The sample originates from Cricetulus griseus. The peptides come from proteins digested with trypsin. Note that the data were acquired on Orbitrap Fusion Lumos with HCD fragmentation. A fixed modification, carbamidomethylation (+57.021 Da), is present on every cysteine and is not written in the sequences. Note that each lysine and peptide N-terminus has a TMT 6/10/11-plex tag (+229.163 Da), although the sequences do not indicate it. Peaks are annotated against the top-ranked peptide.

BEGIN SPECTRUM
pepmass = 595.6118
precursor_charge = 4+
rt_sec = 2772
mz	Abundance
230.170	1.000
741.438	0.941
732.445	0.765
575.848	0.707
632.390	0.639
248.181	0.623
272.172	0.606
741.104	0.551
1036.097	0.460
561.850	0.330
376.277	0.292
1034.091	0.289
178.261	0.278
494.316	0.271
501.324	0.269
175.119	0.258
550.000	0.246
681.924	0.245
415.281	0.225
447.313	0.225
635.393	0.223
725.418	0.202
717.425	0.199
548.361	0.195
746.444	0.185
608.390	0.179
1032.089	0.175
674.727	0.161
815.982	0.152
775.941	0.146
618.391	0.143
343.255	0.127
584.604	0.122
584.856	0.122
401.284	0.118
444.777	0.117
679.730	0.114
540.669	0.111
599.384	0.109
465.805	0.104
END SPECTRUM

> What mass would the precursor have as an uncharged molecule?
Multiplying (m/z − 1.00728) by 4 gives a neutral mass of 2378.418 Da.

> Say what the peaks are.
mz,ion
376.277,y1 +K
447.313,y2 +A
548.361,y3 +T
635.393,y4 +S
732.445,y5 +P
444.777,y6^2 +R
725.418,y11^2
775.941,y12^2 +T
679.730,y14^3 +KE
343.255,b1 +L
415.281,b3^2 +KE
465.805,b4^2 +T
494.316,b5^2 +G
575.848,b6^2 +Y
632.390,b7^2 +I
681.924,b8^2 +V
746.444,b9^2 +E
550.000,b10^3 +R
815.982,b10-NH3^2
230.170,tag ion

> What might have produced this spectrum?
LKETGYIVERPSTAK
Estimated probability: 0.99